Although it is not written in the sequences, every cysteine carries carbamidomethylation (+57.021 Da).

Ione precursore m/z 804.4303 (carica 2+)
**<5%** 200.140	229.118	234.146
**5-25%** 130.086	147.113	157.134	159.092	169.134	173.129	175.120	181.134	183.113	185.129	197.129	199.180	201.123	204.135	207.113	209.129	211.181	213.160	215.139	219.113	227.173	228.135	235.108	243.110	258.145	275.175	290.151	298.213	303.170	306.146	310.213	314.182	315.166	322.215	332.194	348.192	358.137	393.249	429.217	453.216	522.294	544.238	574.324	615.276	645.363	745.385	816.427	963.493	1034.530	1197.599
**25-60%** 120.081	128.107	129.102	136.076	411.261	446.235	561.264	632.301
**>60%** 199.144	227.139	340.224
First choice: [+42.0106]-ALLAYAFALADNQGK, probability 0.85
Elemental formula: C74H114N18O22; Calculated mass: 1606.8355 Da; Intensity explained: 78%; Backbone bonds with an ion: 13 of 14; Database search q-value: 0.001; Measured neutral mass: 1606.846 Da; Order not shown by the fragments: A1-L2
Annotated peaks: {"120.081": "imm. F", "129.102": "y1-H2O", "130.086": "y1-NH3", "136.076": "imm. Y", "147.113": "y1", "157.134": "internal LA-CO", "185.129": "internal LA", "199.144": "a2", "204.135": "y2", "207.113": "internal AY-CO", "209.129": "b2-H2O", "219.113": "internal AF", "227.139": "b2", "235.108": "internal AY", "243.110": "internal NQ", "290.151": "internal AFA", "298.213": "internal LLA", "306.146": "internal AYA", "314.182": "y3-H2O", "315.166": "y3-NH3", "322.215": "b3-H2O", "332.194": "y3", "340.224": "b3", "348.192": "internal LAY", "358.137": "internal DNQ", "393.249": "b4-H2O", "411.261": "b4", "446.235": "y4", "453.216": "internal AYAF", "544.238": "y5-NH3", "561.264": "y5", "574.324": "b5", "615.276": "y6-NH3", "632.301": "y6", "645.363": "b6", "745.385": "y7", "816.427": "y8", "963.493": "y9", "1034.530": "y10", "1197.599": "y11"}

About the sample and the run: Protease used: trypsin. Instrument: Q Exactive, HCD.